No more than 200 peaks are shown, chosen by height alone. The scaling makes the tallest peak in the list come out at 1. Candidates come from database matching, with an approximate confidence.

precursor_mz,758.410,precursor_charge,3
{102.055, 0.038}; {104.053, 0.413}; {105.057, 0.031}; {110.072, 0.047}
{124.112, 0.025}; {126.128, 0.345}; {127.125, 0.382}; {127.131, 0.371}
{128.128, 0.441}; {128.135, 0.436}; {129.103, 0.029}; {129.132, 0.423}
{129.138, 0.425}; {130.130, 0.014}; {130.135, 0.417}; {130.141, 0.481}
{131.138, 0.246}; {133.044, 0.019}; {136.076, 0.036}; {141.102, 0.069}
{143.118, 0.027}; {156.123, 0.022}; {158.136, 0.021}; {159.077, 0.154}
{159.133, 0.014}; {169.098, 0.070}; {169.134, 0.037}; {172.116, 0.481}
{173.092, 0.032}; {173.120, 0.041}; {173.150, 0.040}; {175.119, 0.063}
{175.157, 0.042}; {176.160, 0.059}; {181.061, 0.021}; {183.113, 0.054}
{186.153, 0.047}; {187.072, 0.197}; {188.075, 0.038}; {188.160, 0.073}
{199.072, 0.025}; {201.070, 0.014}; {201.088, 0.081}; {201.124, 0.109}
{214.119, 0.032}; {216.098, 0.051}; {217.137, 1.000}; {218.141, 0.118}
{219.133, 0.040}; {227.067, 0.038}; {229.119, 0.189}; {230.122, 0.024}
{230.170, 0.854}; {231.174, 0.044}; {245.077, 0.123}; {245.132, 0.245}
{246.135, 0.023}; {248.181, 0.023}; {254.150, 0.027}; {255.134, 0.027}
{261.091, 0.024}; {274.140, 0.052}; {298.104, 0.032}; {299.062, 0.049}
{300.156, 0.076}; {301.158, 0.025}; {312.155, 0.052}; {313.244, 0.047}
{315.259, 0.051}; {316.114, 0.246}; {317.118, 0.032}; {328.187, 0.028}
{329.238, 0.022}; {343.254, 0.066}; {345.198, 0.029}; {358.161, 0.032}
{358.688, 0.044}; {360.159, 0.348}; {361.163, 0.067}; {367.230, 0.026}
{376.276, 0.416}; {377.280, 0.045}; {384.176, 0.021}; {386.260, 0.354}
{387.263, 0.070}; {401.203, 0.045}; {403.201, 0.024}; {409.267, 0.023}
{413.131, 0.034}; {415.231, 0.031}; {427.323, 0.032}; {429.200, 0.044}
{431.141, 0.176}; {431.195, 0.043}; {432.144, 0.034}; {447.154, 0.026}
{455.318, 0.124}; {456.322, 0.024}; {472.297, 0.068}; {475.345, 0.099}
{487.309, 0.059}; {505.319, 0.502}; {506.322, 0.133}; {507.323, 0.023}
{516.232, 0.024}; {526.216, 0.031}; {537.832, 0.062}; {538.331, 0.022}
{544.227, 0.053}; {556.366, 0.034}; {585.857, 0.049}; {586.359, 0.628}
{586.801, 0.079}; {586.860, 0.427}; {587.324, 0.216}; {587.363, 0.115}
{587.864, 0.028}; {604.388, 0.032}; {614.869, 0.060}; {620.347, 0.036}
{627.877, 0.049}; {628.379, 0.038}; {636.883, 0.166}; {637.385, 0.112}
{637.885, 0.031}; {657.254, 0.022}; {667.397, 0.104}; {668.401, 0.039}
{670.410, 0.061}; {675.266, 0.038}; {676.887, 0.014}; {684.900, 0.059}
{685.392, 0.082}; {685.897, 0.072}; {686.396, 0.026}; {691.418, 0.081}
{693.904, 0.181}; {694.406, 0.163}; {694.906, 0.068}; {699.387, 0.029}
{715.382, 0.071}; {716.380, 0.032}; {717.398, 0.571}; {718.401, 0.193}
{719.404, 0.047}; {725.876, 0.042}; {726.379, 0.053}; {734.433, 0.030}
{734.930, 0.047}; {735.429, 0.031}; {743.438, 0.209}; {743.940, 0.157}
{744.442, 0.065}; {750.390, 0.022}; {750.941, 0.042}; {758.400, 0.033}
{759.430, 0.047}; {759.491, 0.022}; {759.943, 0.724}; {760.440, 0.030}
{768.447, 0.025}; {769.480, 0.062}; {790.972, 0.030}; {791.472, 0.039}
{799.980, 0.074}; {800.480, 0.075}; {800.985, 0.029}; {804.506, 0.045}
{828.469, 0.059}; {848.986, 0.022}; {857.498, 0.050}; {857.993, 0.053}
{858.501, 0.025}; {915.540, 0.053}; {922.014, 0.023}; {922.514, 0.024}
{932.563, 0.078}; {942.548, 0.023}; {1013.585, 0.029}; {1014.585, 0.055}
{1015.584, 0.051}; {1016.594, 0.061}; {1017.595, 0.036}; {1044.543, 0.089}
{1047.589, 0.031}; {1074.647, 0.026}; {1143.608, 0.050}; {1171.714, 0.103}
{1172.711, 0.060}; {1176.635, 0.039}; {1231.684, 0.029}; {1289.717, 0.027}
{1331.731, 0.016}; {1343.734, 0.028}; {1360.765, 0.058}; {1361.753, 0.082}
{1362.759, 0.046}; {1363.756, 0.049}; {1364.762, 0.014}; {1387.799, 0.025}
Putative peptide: MLDAEDIVNTPK(+229.16)PDEK(+229.16)
Certainty: secure, 99%
Molecular formula: C93[13C]8H167N21[15N]2O33S | Backbone bonds with an ion: 14 of 15 | Protein match: Alpha-actinin-3 (Actn3, O88990) | Observed mass: 2272.208 Da | Residues whose order the peaks leave open: M1-L2
Matched peaks:
y1 +K(+229.16)	376.28
y2 +E	505.32
y3 +D	620.35
y4 +P	717.40
y5 +K(+229.16)	1074.65
y5++	537.83
y6 +P	1171.71
y6++	586.36
y7++ +T	636.88
y8++ +N	693.90
y9++ +V	743.44
y10++ +I	799.98
y11++ +D	857.50
y12++ +E	922.01
b2 +ML	245.13
b3 +D	360.16
b4 +A	431.20
b6 +ED	675.27
y2-H2O	487.31
y4-H2O	699.39
y7-H2O++	627.88
y8-H2O++	684.90
y8-NH3++	685.39
y9-H2O++	734.43
y9-NH3++	734.93
y10-H2O++	790.97
y10-NH3++	791.47
y11-NH3++	848.99
b6-H2O	657.25
a2	217.14
a4	403.20
DA-CO internal	159.08
AE-CO internal	173.09
DA internal	187.07
AE internal	201.09
LD-CO internal	201.12
VN internal	214.12
NT internal	216.10
ED-H2O internal	227.07
LD internal	229.12
ED internal	245.08
DAE-H2O internal	298.10
LDA internal	300.16
DAE internal	316.11
DIV internal	328.19
EDI internal	358.16
PK(+229.16)-CO internal	427.32
LDAE internal	429.20
DAED internal	431.14
PK(+229.16) internal	455.32
TPK(+229.16) internal	556.37
PK(+229.16)PD internal	667.40
NTPK(+229.16) internal	670.41
immonium E	102.06
immonium M	104.05
whole tag	230.17
reporter ion	126.13
reporter ion	127.13
reporter ion	127.13
reporter ion	128.13
reporter ion	128.14
reporter ion	129.13
reporter ion	129.14
reporter ion	130.13
reporter ion	130.14
reporter ion	130.14
reporter ion	131.14
immonium M M+1	105.06
DA internal M+1	188.08
a2 M+1	218.14
LD internal M+1	230.12
whole tag M+1	231.17
b2 M+1	246.14
LDA internal M+1	301.16
DAE internal M+1	317.12
b3 M+1	361.16
y1 M+1	377.28
DAED internal M+1	432.14
PK(+229.16) internal M+1	456.32
y2 M+1	506.32
y2 M+2	507.32
y5++ M+1	538.33
y6++ M+1	586.86
y6++ M+2	587.36
y6++ M+3	587.86
y7-H2O++ M+1	628.38
y7++ M+1	637.39
y7++ M+2	637.89
PK(+229.16)PD internal M+1	668.40
y8-NH3++ M+1	685.90
y8-NH3++ M+2	686.40
y8++ M+1	694.41
y8++ M+2	694.91
y4 M+1	718.40
y4 M+2	719.40
y9-NH3++ M+1	735.43
y9++ M+1	743.94
y9++ M+2	744.44
y10++ M+1	800.48
y10++ M+2	800.99
y11++ M+1	857.99
y11++ M+2	858.50
y12++ M+1	922.51
y6 M+1	1172.71

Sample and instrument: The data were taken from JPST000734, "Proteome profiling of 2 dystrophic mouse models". Source species: Mus musculus. Peptides were generated by digestion with trypsin. The mass spectrometer used was Q Exactive, with HCD as the fragmentation method.